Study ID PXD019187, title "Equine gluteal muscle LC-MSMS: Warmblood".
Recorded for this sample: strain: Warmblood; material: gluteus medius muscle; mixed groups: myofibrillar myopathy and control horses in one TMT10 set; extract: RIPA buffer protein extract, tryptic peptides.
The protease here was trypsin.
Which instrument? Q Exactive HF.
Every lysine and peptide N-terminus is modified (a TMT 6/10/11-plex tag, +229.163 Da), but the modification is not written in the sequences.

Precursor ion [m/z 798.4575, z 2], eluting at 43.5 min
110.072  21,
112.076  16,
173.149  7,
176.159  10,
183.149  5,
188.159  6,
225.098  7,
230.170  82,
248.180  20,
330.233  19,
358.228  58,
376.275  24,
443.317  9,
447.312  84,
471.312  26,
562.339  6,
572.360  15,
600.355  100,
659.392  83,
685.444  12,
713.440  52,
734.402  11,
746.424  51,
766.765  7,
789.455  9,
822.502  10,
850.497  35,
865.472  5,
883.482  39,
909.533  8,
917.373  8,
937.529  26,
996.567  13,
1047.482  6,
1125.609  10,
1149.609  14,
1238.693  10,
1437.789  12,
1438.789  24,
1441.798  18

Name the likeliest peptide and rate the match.
QLEIHSPDAK (confidence 0.99)

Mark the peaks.
110.072,imm(H)
225.098,internal-HS
230.170,cleaved tag
330.233,a1
358.228,b1
376.275,y1
443.317,a2
447.312,y2
471.312,b2
562.339,y3
572.360,a3
600.355,b3
659.392,y4
685.444,a4
713.440,b4
746.424,y5
789.455,prec-H2O^2+
822.502,a5
850.497,b5
865.472,y6-H2O
883.482,y6
909.533,a6
937.529,b6
996.567,y7
1125.609,y8
1149.609,b8
1238.693,y9

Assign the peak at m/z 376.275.
The identity of the m/z 376.275 peak is y1: the last residue (K), charge 1+.

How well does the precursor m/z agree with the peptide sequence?
Error in ppm: -5.0 (calculated m/z 798.4615).